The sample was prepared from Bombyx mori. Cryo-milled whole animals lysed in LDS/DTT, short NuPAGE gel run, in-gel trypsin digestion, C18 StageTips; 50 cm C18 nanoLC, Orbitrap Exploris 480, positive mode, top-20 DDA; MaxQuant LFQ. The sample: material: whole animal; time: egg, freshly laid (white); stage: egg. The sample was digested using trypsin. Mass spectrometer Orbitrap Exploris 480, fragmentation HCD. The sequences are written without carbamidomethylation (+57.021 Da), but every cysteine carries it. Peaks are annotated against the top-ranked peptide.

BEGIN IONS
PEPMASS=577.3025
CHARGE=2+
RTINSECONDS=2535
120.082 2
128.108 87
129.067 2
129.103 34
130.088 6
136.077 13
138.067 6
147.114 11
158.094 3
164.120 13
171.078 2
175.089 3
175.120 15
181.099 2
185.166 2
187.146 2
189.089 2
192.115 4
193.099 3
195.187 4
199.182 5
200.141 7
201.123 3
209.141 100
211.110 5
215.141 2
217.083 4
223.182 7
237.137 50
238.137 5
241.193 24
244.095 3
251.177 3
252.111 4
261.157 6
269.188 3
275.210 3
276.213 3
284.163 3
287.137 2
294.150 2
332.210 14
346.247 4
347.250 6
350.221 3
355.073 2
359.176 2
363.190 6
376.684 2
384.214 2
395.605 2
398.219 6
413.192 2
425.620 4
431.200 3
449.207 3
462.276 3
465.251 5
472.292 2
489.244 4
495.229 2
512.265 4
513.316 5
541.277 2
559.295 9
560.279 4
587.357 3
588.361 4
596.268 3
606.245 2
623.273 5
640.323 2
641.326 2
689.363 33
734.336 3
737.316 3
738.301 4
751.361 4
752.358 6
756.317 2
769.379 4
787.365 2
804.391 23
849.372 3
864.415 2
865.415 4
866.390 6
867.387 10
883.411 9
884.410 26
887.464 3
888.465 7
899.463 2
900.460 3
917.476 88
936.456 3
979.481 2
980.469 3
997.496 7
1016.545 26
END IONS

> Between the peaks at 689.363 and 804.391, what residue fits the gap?
The gap comes to 115.028. The residue that fits is aspartate (D), residue mass 115.027.

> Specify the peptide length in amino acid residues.
10 residues.

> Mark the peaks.
209.141 = a2; 917.476 = y8; 237.137 = b2; 689.363 = y6; 1016.545 = y9; 804.391 = y7; 175.120 = y1; 332.210 = b3-18; 465.251 = b4; 489.244 = y4; 350.221 = b3; 158.094 = y1-17; 201.123 = internal-IS; 287.137 = y2-17; 787.365 = y7-17; 899.463 = y8-18

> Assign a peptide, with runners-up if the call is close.
  HVLDISGQER, 99%

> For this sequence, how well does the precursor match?
Computed m/z 577.3016, giving +1.5 ppm error.

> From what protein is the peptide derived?
Egg-specific protein (693022, Q17219), residues 312 to 321.

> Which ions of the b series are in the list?
b2, b3 and b4.